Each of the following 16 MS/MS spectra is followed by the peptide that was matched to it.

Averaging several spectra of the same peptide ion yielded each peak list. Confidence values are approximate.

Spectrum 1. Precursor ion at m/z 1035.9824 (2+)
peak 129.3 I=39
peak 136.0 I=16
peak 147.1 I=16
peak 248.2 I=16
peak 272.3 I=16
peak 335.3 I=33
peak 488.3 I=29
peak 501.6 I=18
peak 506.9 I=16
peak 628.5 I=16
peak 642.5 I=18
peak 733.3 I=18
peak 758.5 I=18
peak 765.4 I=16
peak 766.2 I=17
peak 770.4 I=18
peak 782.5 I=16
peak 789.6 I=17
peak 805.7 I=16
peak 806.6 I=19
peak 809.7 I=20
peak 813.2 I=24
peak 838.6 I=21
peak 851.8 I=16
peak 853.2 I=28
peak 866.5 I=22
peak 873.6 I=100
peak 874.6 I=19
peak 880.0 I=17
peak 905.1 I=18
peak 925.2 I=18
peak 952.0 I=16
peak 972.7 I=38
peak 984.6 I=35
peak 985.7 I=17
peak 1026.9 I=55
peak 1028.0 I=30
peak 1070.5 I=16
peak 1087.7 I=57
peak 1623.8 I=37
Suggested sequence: RGGESTGIDVN(deam)GNSYDLSTK
Reliability: 90%
Molecular formula: C84H135N25O36 | Calculated mass: 2069.9502 Da | Intensity explained: 50% | Order not fixed by the main ion series: R1-I8, G12-D16
Explained peaks: a1 129.3; y1 147.1; y2 248.2; y3 335.3; b7-NH3 628.5; b8 758.5; b9 873.6; b9+i 874.6; b10 972.7; y9 984.6; y9+i 985.7; precursor-H2O²⁺ 1026.9; b11 1087.7; b16 1623.8

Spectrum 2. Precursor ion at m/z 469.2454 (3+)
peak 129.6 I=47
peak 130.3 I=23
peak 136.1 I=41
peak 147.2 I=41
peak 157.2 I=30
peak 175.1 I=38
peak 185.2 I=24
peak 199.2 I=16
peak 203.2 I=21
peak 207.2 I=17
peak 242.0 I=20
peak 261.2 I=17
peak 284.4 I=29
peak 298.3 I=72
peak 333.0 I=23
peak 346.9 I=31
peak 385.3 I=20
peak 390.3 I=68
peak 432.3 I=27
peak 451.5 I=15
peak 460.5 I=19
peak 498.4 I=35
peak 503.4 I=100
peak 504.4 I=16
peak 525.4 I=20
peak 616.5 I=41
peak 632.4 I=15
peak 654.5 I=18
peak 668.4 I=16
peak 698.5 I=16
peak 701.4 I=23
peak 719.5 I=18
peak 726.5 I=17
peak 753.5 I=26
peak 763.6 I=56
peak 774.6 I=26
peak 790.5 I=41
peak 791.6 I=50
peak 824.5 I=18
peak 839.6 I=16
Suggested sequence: RM(ox)QAESALLSQR
Reliability: 99%
Molecular formula: C56H100N20O20S | Calculated mass: 1404.7143 Da | Intensity explained: 37% | Order not fixed by the main ion series: R1-Q3, A4-E5, S10-Q11
Explained peaks: y1-H2O 157.2; y1 175.1; y3 390.3; b3 432.3; y4 503.4; y4+i 504.4; y5 616.5; b5 632.4; b6-H2O 701.4; b6 719.5; y7 774.6; b7 790.5

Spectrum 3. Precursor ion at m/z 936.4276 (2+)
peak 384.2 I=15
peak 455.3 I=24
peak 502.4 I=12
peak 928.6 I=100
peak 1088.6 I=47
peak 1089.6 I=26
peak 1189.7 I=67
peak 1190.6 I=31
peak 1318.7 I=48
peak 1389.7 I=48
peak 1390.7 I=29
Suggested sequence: VGYYAETC(cam)PEAEDIVR
Reliability: 90%
Molecular formula: C81H122N20O29S | Calculated mass: 1870.8407 Da | Intensity explained: 97% | Order not fixed by the main ion series: V1-Y4, P9-E12, D13-R16
Explained peaks: a4 455.3; y4 502.4; y8 928.6; y9 1088.6; y9+i 1089.6; y10 1189.7; y10+i 1190.6; y11 1318.7; y12 1389.7; y12+i 1390.7

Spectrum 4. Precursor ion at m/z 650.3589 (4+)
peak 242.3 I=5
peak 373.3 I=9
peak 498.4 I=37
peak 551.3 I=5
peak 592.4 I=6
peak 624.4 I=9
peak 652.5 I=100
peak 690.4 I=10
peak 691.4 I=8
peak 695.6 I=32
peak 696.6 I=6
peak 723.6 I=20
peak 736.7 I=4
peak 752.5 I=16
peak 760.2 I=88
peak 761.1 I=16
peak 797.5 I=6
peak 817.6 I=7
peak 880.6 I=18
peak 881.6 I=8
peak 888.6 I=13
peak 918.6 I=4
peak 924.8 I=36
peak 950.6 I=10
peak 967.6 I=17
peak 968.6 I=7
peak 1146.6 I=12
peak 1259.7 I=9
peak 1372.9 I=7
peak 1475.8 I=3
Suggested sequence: RIDLPGVESIEELRTPGYAELLK
Reliability: 90%
Molecular formula: C116H192N30O37 | Calculated mass: 2597.4065 Da | Intensity explained: 76% | Order not fixed by the main ion series: R1-L4, P5-G6, E12-G17, Y18-E20, L21-K23
Explained peaks: y3 373.3; b4 498.4; a6 624.4; b6 652.5; y12²⁺ 695.6; a7 723.6; y6 736.7; y13²⁺ 760.2; b8 880.6; b8+i 881.6; y16²⁺ 924.8; b9-NH3 950.6; b9 967.6; b9+i 968.6; y12-NH3 1372.9

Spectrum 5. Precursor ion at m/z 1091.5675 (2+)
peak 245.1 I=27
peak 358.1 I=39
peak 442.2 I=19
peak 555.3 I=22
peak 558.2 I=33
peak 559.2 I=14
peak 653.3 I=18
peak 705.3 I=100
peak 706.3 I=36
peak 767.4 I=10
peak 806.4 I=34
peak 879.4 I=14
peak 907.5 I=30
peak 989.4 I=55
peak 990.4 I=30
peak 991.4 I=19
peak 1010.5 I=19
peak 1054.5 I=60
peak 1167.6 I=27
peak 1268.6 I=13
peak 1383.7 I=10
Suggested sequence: SIVEEIENTIFTTPNSLFK
Reliability: 90%
Molecular formula: C99H156N22O33 | Calculated mass: 2181.1205 Da | Intensity explained: 58% | Order not fixed by the main ion series: S1-E5, I6-N8, P14-K19
Explained peaks: b5 558.2; b5+i 559.2; b6-H2O 653.3; y6 705.3; y6+i 706.3; y7 806.4; y8 907.5; y9 1054.5; y10 1167.6; y11 1268.6

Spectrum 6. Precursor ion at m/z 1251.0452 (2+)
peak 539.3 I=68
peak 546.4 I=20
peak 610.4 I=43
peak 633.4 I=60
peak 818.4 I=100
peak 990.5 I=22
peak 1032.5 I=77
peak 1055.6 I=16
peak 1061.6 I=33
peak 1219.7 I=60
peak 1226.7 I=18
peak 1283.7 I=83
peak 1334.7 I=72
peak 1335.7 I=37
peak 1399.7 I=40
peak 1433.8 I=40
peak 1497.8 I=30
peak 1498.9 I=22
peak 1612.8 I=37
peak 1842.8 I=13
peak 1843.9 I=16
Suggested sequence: SVPSSSNTEDVDGTAEDISATSGM(ox)K
Reliability: 90%
Molecular formula: C98H161N27O47S | Calculated mass: 2500.0759 Da | Intensity explained: 43% | Order not fixed by the main ion series: S1-N7, T8-E9, V11-D12, T14-S19, T21-K25
Explained peaks: y5 539.3; y6 610.4; y13-H2O²⁺ 633.4; y12 1226.7; y13 1283.7; y15 1497.8; y15+i 1498.9; y16 1612.8; y18 1842.8; y18+i 1843.9

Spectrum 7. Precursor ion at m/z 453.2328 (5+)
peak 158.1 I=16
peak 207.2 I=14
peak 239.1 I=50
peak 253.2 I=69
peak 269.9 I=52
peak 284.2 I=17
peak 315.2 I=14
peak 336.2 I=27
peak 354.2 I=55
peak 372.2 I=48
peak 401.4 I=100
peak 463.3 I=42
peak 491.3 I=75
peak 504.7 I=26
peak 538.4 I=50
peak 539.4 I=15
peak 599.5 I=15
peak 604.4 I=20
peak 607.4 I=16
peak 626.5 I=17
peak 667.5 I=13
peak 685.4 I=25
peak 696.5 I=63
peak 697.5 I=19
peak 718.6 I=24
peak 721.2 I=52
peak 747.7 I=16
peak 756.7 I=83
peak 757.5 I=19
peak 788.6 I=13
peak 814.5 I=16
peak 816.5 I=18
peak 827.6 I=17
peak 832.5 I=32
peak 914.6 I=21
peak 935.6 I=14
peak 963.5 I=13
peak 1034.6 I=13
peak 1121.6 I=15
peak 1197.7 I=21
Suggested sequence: THDHIFASRPWSMASHILR
Reliability: 99%
Molecular formula: C101H152N32O26S | Calculated mass: 2261.1276 Da | Intensity explained: 70% | Order not fixed by the main ion series: T1-H2, S8-R9, P10-W11, A14-S15, I17-R19
Explained peaks: y1-NH3 158.1; b2 239.1; y4²⁺ 269.9; b3-H2O 336.2; b3 354.2; y3 401.4; a4 463.3; b4 491.3; y13³⁺ 504.7; y4 538.4; y4+i 539.4; y10²⁺ 599.5; b5 604.4; y5-H2O 607.4; y6 696.5; y6+i 697.5; b12²⁺ 718.6; y12²⁺ 721.2; y13-H2O²⁺ 747.7; y13²⁺ 756.7; y7 827.6; y8 914.6; y10 1197.7

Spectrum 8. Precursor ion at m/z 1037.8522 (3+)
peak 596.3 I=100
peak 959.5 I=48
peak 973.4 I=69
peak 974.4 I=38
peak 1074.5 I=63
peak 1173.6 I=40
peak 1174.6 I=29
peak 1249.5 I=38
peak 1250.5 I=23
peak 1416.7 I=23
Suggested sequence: RGDDEWVDYIFSLVDKVDSYIPVPQR
Reliability: 90%
Molecular formula: C142H211N35O44 | Calculated mass: 3110.5349 Da | Intensity explained: 100% | Order not fixed by the main ion series: R1-D8, Y9-I10, F11-V14, D15-K16, S19-I21, P22-R26
Explained peaks: y5 596.3; y8 959.5; b8 973.4; b8+i 974.4; y9 1074.5; y10 1173.6; y10+i 1174.6; b10 1249.5; b10+i 1250.5; y12 1416.7

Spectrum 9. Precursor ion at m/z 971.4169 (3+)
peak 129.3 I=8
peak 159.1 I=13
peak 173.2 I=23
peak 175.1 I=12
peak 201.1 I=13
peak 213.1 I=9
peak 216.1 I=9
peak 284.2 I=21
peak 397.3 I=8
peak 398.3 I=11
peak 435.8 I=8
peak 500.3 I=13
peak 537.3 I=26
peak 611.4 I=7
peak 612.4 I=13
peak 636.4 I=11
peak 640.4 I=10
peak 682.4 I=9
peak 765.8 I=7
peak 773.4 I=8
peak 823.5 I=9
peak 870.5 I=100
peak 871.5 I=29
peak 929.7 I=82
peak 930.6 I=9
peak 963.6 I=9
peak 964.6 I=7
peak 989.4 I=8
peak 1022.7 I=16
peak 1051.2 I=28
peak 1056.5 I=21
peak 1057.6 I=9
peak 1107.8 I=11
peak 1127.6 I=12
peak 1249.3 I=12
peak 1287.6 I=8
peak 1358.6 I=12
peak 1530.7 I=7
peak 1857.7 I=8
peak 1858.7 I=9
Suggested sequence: SLTNPDALGWPDDGDAC(cam)AWPHVSC(cam)DR
Reliability: 99%
Molecular formula: C123H178N36O43S2 | Calculated mass: 2911.2290 Da | Intensity explained: 83% | Order not fixed by the main ion series: S1-L2, T3-N4, P5-A7, P11-D12, G14-D15, S23-D25
Explained peaks: immonium W 159.1; a2 173.2; y1 175.1; b2 201.1; b3-H2O 284.2; b4-H2O 398.3; y7²⁺ 435.8; y4 537.3; b6-NH3 611.4; y5 636.4; y13²⁺ 765.8; y6 773.4; y14²⁺ 823.5; y7 870.5; y7+i 871.5; y16²⁺ 929.7; y17²⁺ 1022.7; y18²⁺ 1051.2; y8 1056.5; y8+i 1057.6; y19²⁺ 1107.8; y9 1127.6; y22²⁺ 1249.3; y10 1287.6; y11 1358.6; y13 1530.7; y16 1857.7; y16+i 1858.7

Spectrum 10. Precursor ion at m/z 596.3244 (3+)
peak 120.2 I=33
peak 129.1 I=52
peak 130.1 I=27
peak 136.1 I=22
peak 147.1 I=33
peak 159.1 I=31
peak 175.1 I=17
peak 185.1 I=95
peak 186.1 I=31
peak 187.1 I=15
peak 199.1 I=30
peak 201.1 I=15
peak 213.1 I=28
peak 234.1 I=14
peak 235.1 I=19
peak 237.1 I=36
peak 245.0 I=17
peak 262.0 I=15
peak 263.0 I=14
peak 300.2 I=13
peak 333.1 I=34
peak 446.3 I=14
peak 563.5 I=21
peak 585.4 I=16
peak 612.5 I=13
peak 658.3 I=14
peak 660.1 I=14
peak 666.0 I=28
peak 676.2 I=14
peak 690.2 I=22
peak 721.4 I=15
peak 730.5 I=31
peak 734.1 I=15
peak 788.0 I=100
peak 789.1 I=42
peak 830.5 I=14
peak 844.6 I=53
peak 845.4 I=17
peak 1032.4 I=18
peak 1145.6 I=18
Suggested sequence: VLDEGKLDKVEDLWK
Reliability: 99%
Molecular formula: C81H131N19O26 | Calculated mass: 1785.9513 Da | Intensity explained: 55% | Order not fixed by the main ion series: G5-K6, D8-V10, E11-D12
Explained peaks: y1-H2O 129.1; y1 147.1; immonium W 159.1; a2 185.1; b2 213.1; y2 333.1; y3 446.3; y14³⁺ 563.5; y11²⁺ 666.0; y5 690.2; y12-H2O²⁺ 721.4; y12²⁺ 730.5; y13²⁺ 788.0; y14²⁺ 844.6; y8 1032.4; y9 1145.6

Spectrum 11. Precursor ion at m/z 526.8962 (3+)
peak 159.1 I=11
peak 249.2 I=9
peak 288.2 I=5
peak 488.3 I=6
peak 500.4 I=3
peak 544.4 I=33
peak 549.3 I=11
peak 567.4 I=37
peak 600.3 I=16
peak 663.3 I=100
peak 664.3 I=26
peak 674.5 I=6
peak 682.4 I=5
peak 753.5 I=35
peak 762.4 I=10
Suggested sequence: RM(ox)EDDYDAFTATK
Reliability: 90%
Molecular formula: C66H99N17O26S | Calculated mass: 1577.6668 Da | Intensity explained: 67% | Order not fixed by the main ion series: R1-D5, D7-A8, F9-K13
Explained peaks: y5-H2O 549.3; y5 567.4; b5 663.3; b5+i 664.3; y7 753.5

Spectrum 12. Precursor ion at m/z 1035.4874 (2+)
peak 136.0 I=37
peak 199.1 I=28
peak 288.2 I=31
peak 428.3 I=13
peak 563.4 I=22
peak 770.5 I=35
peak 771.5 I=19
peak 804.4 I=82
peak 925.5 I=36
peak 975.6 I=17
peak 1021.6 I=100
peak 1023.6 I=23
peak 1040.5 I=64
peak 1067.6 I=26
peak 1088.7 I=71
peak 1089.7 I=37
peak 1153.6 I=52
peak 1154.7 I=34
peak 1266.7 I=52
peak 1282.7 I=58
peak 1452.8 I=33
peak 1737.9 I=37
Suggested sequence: TSEGGWGLHDIINQNDWK
Reliability: 90%
Molecular formula: C91H132N26O30 | Calculated mass: 2068.9603 Da | Intensity explained: 58% | Order not fixed by the main ion series: T1-W6, G7-L8, N13-D16, W17-K18
Explained peaks: b8-H2O 770.5; b8-H2O+i 771.5; y6 804.4; b9 925.5; b10-NH3 1023.6; b10 1040.5; b11 1153.6; b11+i 1154.7; b12 1266.7; y10 1282.7; y12 1452.8; b16 1737.9

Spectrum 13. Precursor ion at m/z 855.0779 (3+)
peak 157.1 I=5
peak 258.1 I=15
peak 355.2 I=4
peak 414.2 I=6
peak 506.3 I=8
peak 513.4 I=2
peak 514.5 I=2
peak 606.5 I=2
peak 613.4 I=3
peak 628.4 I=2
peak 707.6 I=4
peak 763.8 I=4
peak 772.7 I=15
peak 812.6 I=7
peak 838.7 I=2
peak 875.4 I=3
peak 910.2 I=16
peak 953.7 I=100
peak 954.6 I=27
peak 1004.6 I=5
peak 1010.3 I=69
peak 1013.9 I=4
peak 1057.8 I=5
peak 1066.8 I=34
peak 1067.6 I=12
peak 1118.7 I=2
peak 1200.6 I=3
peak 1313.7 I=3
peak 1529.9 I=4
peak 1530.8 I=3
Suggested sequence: SSEQLISC(cam)DQEVREPVTVETEK
Reliability: 90%
Molecular formula: C105H175N29O43S | Calculated mass: 2562.2119 Da | Intensity explained: 72% | Order not fixed by the main ion series: S1-Q4, C8-D9, Q10-V18, E19-K22
Explained peaks: b2-H2O 157.1; y2-H2O 258.1; b4-H2O 414.2; y4 506.3; y13²⁺ 772.7; y15²⁺ 910.2; y16²⁺ 953.7; y17²⁺ 1010.3; y18²⁺ 1066.8

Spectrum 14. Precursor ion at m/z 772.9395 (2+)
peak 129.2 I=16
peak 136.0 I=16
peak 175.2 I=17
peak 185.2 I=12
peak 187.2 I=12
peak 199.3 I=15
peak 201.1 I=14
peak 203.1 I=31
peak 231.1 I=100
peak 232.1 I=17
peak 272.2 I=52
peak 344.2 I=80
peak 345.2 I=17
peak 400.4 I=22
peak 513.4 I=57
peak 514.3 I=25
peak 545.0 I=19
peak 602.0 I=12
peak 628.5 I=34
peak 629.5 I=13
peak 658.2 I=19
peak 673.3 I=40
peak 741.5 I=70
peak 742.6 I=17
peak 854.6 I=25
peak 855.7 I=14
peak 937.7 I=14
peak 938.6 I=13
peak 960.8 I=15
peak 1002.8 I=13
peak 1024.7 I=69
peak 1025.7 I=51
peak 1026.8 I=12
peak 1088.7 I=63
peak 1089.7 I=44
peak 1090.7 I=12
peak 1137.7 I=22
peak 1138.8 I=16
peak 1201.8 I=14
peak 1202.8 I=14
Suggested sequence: TELISM(ox)ILDLKPR
Reliability: 99%
Molecular formula: C68H121N17O21S | Calculated mass: 1543.8644 Da | Intensity explained: 63% | Order not fixed by the main ion series: T1-E2, S5-M6
Explained peaks: y1 175.2; a2 203.1; b2 231.1; y2 272.2; b3 344.2; y3 400.4; y4 513.4; y4+i 514.3; y9²⁺ 545.0; y5 628.5; y5+i 629.5; y11²⁺ 658.2; y6 741.5; y6+i 742.6; y7 854.6; y7+i 855.7; y9 1088.7; y9+i 1089.7; y10 1201.8

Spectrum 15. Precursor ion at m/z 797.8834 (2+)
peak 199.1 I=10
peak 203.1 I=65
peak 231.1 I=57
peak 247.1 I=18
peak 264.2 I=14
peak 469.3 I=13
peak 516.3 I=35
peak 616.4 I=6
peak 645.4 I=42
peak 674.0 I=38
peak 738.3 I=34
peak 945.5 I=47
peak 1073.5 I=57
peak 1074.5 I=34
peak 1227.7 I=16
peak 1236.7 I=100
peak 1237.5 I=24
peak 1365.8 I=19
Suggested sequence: TEQYELADELLDR
Reliability: 90%
Molecular formula: C68H107N17O27 | Calculated mass: 1593.7522 Da | Intensity explained: 77% | Order not fixed by the main ion series: T1-E2, E5-D8, L10-R13
Explained peaks: a2 203.1; b2 231.1; y4 516.3; y5 645.4; y11-H2O²⁺ 674.0; y12-H2O²⁺ 738.3; y9 1073.5; y9+i 1074.5; y10 1236.7; y10+i 1237.5

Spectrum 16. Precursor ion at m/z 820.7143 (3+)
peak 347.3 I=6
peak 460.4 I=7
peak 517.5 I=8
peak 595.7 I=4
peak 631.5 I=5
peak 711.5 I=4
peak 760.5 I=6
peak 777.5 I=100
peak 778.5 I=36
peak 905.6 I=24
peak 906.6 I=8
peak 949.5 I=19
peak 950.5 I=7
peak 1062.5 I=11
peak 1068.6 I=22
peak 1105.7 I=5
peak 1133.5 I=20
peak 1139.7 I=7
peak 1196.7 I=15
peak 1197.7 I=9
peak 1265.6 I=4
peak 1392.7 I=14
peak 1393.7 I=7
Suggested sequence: SMDGGRDTEIAMGAYQPGYLATR
Reliability: 90%
Molecular formula: C103H162N30O36S2 | Calculated mass: 2459.1209 Da | Intensity explained: 81% | Order not fixed by the main ion series: S1-E9, P17-Y19, A21-R23
Explained peaks: y3 347.3; y4 460.4; y7-NH3 760.5; y7 777.5; y8 905.6; y8+i 906.6; b9 949.5; b9+i 950.5; b10 1062.5; y9 1068.6; b11 1133.5; y10 1139.7; y11 1196.7; y11+i 1197.7; b14 1392.7; b14+i 1393.7

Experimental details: The sample comes from Zea mays. Precursor fragmentation: HCD. Fragment tolerance: 0.5 m/z.